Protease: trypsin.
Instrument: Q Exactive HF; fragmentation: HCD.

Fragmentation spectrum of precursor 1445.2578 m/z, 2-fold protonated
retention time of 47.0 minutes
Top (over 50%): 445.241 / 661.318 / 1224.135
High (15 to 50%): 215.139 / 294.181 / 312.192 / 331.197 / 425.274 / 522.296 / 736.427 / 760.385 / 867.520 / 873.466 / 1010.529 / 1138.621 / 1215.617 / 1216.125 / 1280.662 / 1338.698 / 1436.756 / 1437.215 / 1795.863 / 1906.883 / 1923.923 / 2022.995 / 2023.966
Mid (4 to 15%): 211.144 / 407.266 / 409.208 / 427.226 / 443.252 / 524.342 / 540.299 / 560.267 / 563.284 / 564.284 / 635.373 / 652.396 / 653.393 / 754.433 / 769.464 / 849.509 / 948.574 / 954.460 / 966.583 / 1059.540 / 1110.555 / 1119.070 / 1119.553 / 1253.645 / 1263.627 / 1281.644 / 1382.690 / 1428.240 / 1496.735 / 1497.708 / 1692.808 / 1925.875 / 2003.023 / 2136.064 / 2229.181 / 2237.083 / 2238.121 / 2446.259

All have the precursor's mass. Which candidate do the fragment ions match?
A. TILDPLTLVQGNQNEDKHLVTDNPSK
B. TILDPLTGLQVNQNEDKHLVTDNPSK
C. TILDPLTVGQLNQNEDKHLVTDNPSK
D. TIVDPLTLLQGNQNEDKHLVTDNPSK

The answer is TILDPLTLVQGNQNEDKHLVTDNPSK, option A.

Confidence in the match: near certain, 99%
Explained peaks: internal-PL 211.144; b2+ 215.139; internal-PLT-H2O 294.181; internal-PLT 312.192; y3+ 331.197; internal-PLTL 425.274; y4-H2O+ 427.226; b4+ 443.252; y4+ 445.241; b5-H2O+ 522.296; internal-PLTLV 524.342; b5+ 540.299; y5+ 560.267; b6-H2O+ 635.373; b6+ 653.393; y6+ 661.318; b7-H2O+ 736.427; b7+ 754.433; y7+ 760.385; b8-H2O+ 849.509; b8+ 867.520; y8+ 873.466; b9-H2O+ 948.574; b9+ 966.583; y9+ 1010.529; y19-H2O++ 1059.540; y20-NH3++ 1110.555; y20++ 1119.070; y10+ 1138.621; y22-NH3++ 1215.617; y22-NH3++ isotope 1216.125; y22++ 1224.135; y11+ 1253.645; y23++ 1281.644; y12+ 1382.690; prec-NH3++ 1436.756; y13+ 1496.735; y16+ 1795.863; y17-NH3+ 1906.883; y17+ 1923.923; y18+ 2022.995; y19+ 2136.064; b20+ 2229.181; y20+ 2237.083